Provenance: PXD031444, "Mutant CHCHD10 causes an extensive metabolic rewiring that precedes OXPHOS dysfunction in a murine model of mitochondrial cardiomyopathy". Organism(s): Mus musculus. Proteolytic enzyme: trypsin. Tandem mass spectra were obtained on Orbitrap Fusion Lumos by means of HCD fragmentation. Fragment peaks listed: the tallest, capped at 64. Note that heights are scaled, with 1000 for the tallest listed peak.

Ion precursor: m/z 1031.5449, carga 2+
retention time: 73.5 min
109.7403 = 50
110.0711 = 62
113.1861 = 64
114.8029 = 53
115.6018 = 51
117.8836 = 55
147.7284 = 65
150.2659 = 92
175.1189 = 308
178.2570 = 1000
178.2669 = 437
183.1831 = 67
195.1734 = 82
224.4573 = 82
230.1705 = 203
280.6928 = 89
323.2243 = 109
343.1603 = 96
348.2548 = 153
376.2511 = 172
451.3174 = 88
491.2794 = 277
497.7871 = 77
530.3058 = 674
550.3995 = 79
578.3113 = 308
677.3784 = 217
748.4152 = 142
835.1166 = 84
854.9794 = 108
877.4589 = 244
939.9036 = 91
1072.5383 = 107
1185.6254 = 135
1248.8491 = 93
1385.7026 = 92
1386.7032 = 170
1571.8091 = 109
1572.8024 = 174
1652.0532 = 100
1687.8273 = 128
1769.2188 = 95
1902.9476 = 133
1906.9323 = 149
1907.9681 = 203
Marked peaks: 175.1189 (y1) | 530.3058 (y4) | 1072.5383 (y9) | 1185.6254 (y10) | 1385.7026 (y12) | 1571.8091 (y14) | 376.2511 (b1) | 491.2794 (b2) | 578.3113 (b3) | 677.3784 (b4) | 748.4152 (b5) | 877.4589 (b6) | 348.2548 (a1) | 343.1603 (int(IDN)) | 1572.8024 (y14 iso1)
Assignment: (tmtpro)-ADSVAELGEQIDNLQR
Confidence: 99%
Formula: C80[13C]7H145N23[15N]2O32
Monoisotopic mass: 2061.0663 Da
Error: +4.3 ppm
Observed mass: 2061.075 Da
Peptide ends: one end was not made by the enzyme
Order not shown by the fragments: G8-D12, N13-Q15